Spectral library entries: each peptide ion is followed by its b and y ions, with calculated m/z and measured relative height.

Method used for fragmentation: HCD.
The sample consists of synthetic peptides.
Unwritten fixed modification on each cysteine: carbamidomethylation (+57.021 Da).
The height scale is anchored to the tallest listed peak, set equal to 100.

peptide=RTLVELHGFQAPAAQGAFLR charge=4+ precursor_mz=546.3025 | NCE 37
175.12	31	y1
186.12	8	b3++
288.20	11	y2
425.25	20	b7++
435.27	16	y3
453.76	44	b8++
506.31	8	y4
527.30	28	b9++
563.33	84	y5
591.32	99	b10++
626.84	100	b11++
675.37	17	b12++
691.39	20	y6
710.89	12	b13++
712.44	23	b6
762.43	15	y7
833.46	13	y8
906.48	11	y17++

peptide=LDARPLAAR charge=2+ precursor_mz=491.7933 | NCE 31
175.12	6	y1
229.12	2	b2
246.16	1	y2
264.17	2	y5++
277.16	1	b5++
317.19	1	y3
333.70	1	b6++
342.22	1	y6++
369.22	1	b7++
377.74	100	y7++
435.25	1	y8++
456.26	2	b4
527.33	15	y5
666.39	1	b6
737.43	4	b7
808.47	2	b8

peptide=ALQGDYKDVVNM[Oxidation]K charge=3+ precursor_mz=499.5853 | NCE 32
147.11	12	y1
185.13	46	b2
254.13	1	y4++
294.15	19	y2
313.19	6	b3
370.21	1	b4
408.19	35	y3
425.23	11	y7++
446.21	1	b8++
485.24	2	b5
506.76	35	y8++
507.26	48	y4
564.27	6	y9++
592.78	51	y10++
606.33	18	y5
648.30	100	b6
656.81	31	y11++
713.36	6	y12++
721.35	35	y6
849.45	9	y7
891.42	5	b8
990.49	1	b9
1012.51	5	y8
1127.54	1	y9
1184.56	2	y10

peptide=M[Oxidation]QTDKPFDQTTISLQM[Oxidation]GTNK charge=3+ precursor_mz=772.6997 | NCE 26
147.11	5	y1
261.16	6	y2
276.10	24	b2
347.66	3	y6++
362.20	2	y3
377.15	5	b3
404.21	3	y7++
419.22	13	y4
447.72	5	y8++
490.21	8	b8++
492.18	8	b4
504.26	9	y9++
554.24	16	b9++
566.26	15	y5
604.77	15	b10++
620.27	6	b5
655.29	12	b11++
694.32	31	y6
711.83	2	b12++
755.35	17	b13++
800.39	3	y14++
807.40	25	y7
848.91	4	y15++
864.39	5	b7
894.43	100	y8
970.48	4	y17++
979.42	10	b8
1007.52	40	y9
1021.00	17	y18++
1107.48	7	b9
1108.57	30	y10
1208.53	4	b10
1209.61	14	y11
1309.57	6	b11
1337.67	2	y12

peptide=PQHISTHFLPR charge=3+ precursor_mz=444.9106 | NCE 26
175.12	45	y1
226.12	32	b2
272.17	11	y2
335.20	20	y5++
363.18	14	b3
385.26	19	y3
401.20	17	b7++
429.24	15	y7++
474.74	8	b8++
485.78	21	y8++
531.28	3	b9++
532.32	52	y4
554.31	100	y9++
618.34	12	y10++
664.34	5	b6
669.38	7	y5
770.43	16	y6
857.46	27	y7
970.55	10	y8

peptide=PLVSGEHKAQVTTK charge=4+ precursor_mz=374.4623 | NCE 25
147.11	10	y1
211.14	15	b2
248.16	10	y2
304.85	10	y8+++
310.21	4	b3
347.86	2	y9+++
360.69	3	b7++
366.87	4	y10+++
382.88	2	b11+++
388.24	7	y7++
395.88	14	y11+++
416.56	2	b12+++
424.73	1	b8++
428.90	27	y12+++
450.25	3	b13+++
454.27	4	b5
456.77	26	y8++
460.25	2	b9++
466.60	12	y13+++
521.29	2	y9++
524.28	3	b10++
549.80	16	y10++
573.82	2	b11++
583.31	3	b6
593.31	100	y11++
642.85	18	y12++
647.37	6	y6
775.47	3	y7